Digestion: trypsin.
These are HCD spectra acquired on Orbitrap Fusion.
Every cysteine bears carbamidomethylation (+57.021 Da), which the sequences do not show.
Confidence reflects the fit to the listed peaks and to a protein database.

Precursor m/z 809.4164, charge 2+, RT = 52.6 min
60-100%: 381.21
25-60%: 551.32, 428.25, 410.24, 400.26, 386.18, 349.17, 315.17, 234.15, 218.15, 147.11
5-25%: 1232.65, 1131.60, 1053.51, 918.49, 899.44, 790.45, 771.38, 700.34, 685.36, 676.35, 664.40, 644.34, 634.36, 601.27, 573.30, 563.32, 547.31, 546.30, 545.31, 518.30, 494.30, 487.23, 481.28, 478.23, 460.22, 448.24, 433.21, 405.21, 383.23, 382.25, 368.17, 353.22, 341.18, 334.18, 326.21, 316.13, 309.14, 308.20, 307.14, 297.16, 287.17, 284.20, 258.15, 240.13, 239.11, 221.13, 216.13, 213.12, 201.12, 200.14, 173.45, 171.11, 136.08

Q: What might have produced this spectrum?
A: TFHTGGVAGAATVVN(+0.98)SK (99%)

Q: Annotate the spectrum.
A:
ion	m/z
y1+	147.11
y2+	234.15
y3+	349.17
y4+	448.24
y5+	547.31
y10+	918.49
y13+	1131.60
y14+	1232.65
y15++	685.36
b3+	386.18
b4+	487.23
b6+	601.27
b7+	700.34
b8+	771.38
b10+	899.44
y2-H2O+	216.13
y15-H2O++	676.35
b3-H2O+	368.17
b12-H2O+	1053.51
a2+	221.13
int. TGGV	315.17